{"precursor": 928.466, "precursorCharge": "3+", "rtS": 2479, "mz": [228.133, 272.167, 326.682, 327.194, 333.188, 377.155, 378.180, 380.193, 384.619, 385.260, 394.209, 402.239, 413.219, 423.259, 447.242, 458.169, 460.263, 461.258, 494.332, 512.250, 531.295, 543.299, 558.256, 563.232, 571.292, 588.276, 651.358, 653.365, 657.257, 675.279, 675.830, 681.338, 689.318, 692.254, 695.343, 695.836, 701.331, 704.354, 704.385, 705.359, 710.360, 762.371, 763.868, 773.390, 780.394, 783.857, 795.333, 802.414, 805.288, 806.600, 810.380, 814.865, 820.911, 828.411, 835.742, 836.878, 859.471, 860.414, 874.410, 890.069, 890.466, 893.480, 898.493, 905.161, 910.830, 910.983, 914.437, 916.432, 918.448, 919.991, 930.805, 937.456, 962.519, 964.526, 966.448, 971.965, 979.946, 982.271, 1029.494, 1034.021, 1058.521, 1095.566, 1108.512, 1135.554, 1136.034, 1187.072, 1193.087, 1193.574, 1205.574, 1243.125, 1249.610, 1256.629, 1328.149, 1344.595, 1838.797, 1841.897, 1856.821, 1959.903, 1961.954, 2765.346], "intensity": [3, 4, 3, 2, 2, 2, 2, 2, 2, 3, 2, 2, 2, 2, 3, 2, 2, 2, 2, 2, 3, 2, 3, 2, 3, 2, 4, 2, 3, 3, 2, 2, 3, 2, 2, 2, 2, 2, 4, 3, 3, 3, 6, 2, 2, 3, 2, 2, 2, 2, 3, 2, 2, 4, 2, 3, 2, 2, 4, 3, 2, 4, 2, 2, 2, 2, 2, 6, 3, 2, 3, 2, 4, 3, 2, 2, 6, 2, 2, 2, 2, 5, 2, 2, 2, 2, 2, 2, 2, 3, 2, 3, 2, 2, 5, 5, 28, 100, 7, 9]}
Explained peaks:
- 828.411: y22+++
- 651.358: y5
- 893.480: y7
- 272.167: y2
- 447.242: y7++
- 689.318: b13++
- 385.260: y3
- 964.526: y8
- 810.380: b15++
- 1256.629: b23++
- 802.414: y14-NH3++
- 1328.149: y24++
- 1135.554: b21++
- 1058.521: b20-NH3++
- 937.456: b18-NH3++
- 402.239: b4
- 780.394: y6
- 773.390: b7
- 860.414: b8
Proposed peptide: KTATGQWSTDSDVLESLALEHELPR (0.90)
From protein: DNA polymerase I (polA, A0A0H3CCK5) | Neutral mass: 2782.376 Da

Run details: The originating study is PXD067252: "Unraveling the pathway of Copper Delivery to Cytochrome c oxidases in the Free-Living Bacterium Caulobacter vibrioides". Sample organism: Caulobacter vibrioides NA1000. Digestion was done with trypsin. Acquisition instrument: timsTOF Pro.